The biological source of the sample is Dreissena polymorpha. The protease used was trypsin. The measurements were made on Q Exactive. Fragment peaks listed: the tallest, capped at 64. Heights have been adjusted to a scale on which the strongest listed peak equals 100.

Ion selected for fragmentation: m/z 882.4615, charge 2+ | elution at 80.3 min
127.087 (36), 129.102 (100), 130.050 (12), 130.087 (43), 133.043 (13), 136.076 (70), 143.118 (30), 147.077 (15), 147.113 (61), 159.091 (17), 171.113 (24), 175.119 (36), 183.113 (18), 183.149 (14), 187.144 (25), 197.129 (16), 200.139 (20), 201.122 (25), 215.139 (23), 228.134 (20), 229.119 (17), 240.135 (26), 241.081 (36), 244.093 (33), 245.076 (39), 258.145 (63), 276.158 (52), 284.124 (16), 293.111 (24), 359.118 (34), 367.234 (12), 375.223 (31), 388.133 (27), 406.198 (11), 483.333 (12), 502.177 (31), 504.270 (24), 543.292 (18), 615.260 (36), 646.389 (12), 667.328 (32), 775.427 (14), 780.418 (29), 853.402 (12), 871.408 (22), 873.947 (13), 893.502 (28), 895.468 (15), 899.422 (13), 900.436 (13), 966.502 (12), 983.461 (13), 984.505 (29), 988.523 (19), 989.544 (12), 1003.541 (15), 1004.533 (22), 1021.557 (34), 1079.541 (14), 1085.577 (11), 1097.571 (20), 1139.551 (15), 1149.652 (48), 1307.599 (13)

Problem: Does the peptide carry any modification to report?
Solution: Yes. The peptide carries the following: acetylation on the N-terminus.

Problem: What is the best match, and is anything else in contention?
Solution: {"[Acetyl]-TDENLKQLLYEVEK": "99%"}

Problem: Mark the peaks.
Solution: {"y1-18": 129.102, "y1-17": 130.087, "immonium Y": 136.076, "y1": 147.113, "internal-NL-28": 200.139, "internal-EV-28": 201.122, "internal-NL": 228.134, "internal-EV": 229.119, "b2-18": 241.081, "internal-EN": 244.093, "internal-DE": 245.076, "y2-18": 258.145, "y2": 276.158, "internal-YE": 293.111, "internal-DEN": 359.118, "y3": 375.223, "b3": 388.133, "internal-LYE": 406.198, "b4": 502.177, "y4": 504.270, "b5": 615.260, "y5": 667.328, "y6": 780.418, "b7-18": 853.402, "b7": 871.408, "prec-17(2+)": 873.947, "y7": 893.502, "b8-18": 966.502, "b8": 984.505, "y8-18": 1003.541, "y8-17": 1004.533, "y8": 1021.557, "b9": 1097.571, "y9": 1149.652}

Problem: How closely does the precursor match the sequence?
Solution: A theoretical m/z of 882.4567 puts the error at +5.4 ppm.

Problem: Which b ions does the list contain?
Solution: b3, b4, b5, b7, b8 and b9.